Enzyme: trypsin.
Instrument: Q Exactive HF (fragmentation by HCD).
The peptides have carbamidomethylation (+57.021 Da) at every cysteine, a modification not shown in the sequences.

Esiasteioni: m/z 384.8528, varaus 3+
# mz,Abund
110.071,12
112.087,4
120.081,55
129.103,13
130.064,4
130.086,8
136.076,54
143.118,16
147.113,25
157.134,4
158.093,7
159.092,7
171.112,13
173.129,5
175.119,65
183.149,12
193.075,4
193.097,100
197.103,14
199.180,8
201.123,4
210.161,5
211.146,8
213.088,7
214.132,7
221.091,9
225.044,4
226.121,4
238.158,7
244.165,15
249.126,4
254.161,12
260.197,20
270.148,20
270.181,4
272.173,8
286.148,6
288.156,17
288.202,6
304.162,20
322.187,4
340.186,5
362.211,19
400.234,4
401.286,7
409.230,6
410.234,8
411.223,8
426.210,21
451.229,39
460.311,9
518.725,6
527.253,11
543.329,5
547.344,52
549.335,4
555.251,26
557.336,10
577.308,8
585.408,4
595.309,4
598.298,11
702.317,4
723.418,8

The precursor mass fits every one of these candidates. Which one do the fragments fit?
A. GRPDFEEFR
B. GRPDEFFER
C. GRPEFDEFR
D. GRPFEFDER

Result: B, GRPDEFFER. The b and y ion matches total 7 for A, 9 for B, 6 for C and 3 for D.

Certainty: secure
Assigned peaks: 175.119 = y1 | 304.162 = y2 | 451.229 = y3 | 226.121 = y3(2+) | 598.298 = y4 | 214.132 = b2 | 426.210 = b4 | 555.251 = b5 | 702.317 = b6 | 158.093 = y1-NH3 | 286.148 = y2-H2O | 197.103 = b2-NH3 | 527.253 = a5 | 112.087 = imm. R-NH3 | 120.081 = imm. F